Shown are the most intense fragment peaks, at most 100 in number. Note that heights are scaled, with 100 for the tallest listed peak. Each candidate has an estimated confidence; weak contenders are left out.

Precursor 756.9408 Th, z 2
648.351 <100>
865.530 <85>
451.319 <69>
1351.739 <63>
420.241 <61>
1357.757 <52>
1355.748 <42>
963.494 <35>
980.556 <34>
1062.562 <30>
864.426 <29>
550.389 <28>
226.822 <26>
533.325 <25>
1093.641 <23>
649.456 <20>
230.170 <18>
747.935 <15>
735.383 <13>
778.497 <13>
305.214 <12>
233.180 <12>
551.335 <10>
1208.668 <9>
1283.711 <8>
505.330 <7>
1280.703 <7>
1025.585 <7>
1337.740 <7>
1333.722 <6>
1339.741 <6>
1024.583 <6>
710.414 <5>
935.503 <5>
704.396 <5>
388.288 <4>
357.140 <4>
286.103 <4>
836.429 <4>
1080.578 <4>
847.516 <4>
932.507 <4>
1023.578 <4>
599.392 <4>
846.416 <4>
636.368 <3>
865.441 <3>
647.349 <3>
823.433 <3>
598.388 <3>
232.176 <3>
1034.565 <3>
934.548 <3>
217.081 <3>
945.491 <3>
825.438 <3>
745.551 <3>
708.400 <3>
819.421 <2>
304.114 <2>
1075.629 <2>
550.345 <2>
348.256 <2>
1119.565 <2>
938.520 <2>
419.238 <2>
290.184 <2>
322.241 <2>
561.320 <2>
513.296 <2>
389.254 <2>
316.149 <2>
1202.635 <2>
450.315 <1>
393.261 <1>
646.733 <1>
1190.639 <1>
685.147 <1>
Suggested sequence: [TMTpro]-DLDSLVDK[TMTpro] - leaning, 70%; alternatively [TMTpro]-DLSDLDVK[TMTpro] - doubtful, 5%
Fragment matches, assuming the first: y1 = 451.319, y4 = 778.497, y5 = 865.530, y6 = 980.556, y7 = 1093.641, b1 = 420.241, b2 = 533.325, b3 = 648.351, b4 = 735.383, b7 = 1062.562, y5-H2O = 847.516, y7-H2O = 1075.629, a2 = 505.330, a7 = 1034.565, p-H2O 2+ = 747.935, int. LDS = 316.149, intact tag = 305.214

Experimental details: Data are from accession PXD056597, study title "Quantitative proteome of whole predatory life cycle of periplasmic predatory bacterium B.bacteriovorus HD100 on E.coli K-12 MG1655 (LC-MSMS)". The sample was sourced from Bdellovibrio bacteriovorus HD100. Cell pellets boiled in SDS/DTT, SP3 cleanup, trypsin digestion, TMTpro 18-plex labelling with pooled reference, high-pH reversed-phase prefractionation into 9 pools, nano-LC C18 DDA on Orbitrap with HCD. Sample details: strain: HD100 and K-12 MG1655; material: cell pellet; genotype: wild type; medium: Ca/HEPES buffer. Proteins were subjected to digestion with trypsin. Spectrometer: Orbitrap Fusion Lumos.